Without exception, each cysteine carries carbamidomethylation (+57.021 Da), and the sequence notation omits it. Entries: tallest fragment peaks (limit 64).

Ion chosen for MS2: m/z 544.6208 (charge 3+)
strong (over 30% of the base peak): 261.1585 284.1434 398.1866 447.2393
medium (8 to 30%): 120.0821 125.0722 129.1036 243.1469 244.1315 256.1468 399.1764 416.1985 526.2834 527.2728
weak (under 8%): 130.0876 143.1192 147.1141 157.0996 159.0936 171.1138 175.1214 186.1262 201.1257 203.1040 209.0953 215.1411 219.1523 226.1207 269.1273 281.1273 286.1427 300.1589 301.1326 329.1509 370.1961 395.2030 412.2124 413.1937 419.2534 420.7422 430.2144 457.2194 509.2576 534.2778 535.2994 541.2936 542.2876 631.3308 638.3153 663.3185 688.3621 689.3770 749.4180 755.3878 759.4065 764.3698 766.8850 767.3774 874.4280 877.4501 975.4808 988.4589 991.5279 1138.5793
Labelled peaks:
- y1 +R, 175.1214
- y3 +ML, 419.2534
- y4 +D, 534.2778
- y5 +E, 663.3185
- y6 +T, 764.3698
- y7 +I, 877.4501
- y9 +FN, 1138.5793
- y10(2+) +H, 638.3153
- y13(2+) +GSL, 766.8850
- b2 +VG, 157.0996
- b3 +S, 244.1315
- b7, 755.3878
- b3-H2O, 226.1207
- a2, 129.1036
- F immonium, 120.0821
Hits:
1) VGSLHFNITEDMLR | 99%
Elemental formula: C71H114N20O22S; Theoretical neutral mass: 1630.8137 Da; Mass error: +16.4 ppm; Matched intensity: 19%; Bonds covered: 11 of 13; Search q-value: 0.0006; Residues whose order the peaks leave open: F6-N7, M12-L13

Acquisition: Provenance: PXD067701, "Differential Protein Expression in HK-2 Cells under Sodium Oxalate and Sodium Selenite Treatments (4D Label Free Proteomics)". Taxonomy: Homo sapiens. Sample conditions: strain: HK-2; material: cells. Digestion was done with trypsin. How were the spectra acquired? On Q Exactive, using HCD.